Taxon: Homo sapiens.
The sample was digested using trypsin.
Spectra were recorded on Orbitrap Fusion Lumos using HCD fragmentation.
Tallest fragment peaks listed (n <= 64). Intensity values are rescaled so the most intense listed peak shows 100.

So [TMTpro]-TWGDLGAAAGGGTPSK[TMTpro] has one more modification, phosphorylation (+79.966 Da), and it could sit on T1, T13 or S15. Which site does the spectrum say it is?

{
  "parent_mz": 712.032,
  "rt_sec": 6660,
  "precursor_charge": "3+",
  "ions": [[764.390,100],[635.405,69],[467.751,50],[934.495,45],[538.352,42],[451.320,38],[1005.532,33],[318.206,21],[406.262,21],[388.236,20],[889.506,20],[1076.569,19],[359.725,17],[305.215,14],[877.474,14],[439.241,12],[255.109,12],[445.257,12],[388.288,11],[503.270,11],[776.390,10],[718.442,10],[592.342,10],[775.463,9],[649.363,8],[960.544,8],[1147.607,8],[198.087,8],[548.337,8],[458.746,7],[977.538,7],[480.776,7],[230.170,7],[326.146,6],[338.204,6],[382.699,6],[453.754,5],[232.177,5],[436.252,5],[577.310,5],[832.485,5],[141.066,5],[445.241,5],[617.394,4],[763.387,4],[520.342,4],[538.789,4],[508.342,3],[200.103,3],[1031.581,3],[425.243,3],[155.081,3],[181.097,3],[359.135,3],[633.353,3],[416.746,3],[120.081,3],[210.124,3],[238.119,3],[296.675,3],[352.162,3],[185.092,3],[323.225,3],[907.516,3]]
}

Modified at T13: [TMTpro]-TWGDLGAAAGGGT[Phospho]PSK[TMTpro]. Looking at y3^2 at 318.206, y2 at 538.352 and y3 at 635.405, the match is with T13, not with S15. With the modification on T13 there is a fit to b4 at 764.390, b6 at 934.495 and b7 at 1005.532; with it on T1 there is not.

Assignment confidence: high
Identified fragments: PS internal 185.092; GAA internal 200.103; intact tag 305.215; y3^2 318.206; WGD internal 359.135; y4-98^2 359.725; y5-98^2 388.236; b1 406.262; y6-98^2 416.746; y7-98^2 445.257; y1 451.320; y8-98^2 480.776; y2-18 520.342; y2 538.352; b2 592.342; y3-18 617.394; y3 635.405; b3 649.363; y4-98 718.442; b4 764.390; y5-98 775.463; y6-98 832.485; b5 877.474; y7-98 889.506; b6 934.495; y8-98 960.544; a7 977.538; b7 1005.532; y9-98 1031.581; b8 1076.569; b9 1147.607